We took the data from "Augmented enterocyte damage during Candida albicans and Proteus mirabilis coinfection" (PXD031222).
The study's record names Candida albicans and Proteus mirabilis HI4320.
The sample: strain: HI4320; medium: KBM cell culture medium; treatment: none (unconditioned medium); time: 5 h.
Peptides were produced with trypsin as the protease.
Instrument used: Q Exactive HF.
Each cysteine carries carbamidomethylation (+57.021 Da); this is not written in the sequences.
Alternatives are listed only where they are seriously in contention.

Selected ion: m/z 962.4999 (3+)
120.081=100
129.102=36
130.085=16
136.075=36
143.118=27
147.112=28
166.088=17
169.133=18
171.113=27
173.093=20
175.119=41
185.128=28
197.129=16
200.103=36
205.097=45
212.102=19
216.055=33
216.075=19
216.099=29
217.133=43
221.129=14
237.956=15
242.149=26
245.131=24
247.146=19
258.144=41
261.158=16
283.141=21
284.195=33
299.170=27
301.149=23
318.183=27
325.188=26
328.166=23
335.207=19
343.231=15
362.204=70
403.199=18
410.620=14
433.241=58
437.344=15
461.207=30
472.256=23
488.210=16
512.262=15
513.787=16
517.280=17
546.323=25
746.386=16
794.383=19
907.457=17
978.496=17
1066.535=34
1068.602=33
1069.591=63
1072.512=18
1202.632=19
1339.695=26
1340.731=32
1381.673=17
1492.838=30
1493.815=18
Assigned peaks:
ion	m/z
y1	147.112
y3	362.204
y4	433.241
y5	546.323
y11	1202.632
y12	1339.695
b2	205.097
b3	318.183
b5	517.280
y1-H2O	129.102
y1-NH3	130.085
y2-NH3	258.144
y3-NH3++	173.093
internal QAT-H2O	283.141
internal GIQ	299.170
internal QAT	301.149
F immonium	120.081
Interpretation: FGIQATPFTDGLNLAHIQSQAEIASQK, 90%
PTMs: none
Calculated mass: 2884.4719 Da
Matched intensity: 36%
Bond coverage: 9 of 26
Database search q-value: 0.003
Protein: Methionine gamma-lyase (PMI1248, B4ETX8)
Location: 146-172
Taxon: Proteus mirabilis
Residues the ladder does not order: F1-G2, Q4-A5, T6-A15, I17-E22, S25-Q26